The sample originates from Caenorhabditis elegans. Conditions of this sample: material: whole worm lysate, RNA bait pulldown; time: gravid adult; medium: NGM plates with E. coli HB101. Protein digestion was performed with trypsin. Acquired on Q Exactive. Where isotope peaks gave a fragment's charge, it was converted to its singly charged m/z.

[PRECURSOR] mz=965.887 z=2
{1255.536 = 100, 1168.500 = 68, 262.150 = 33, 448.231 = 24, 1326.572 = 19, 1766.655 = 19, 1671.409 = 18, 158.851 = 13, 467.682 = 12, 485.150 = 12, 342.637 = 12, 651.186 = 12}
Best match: SGEEDSASGDEQQYWSR
Posterior probability: 90%
Other contenders: none
Mods: none
Elemental formula: C78H111N23O35
Theoretical neutral mass: 1929.7613 Da
Share of listed intensity explained: 72%
Protein: La-related protein 1 (larp-1, D5MCN2)
Location: 301-317
Taxon: Caenorhabditis elegans
Order not fixed by the main ion series: S1-S6, G9-Y14, S16-R17
Peak identities: y10+ (1255.536) | y9+ (1168.500) | y2+ (262.150) | y3+ (448.231) | y11+ (1326.572)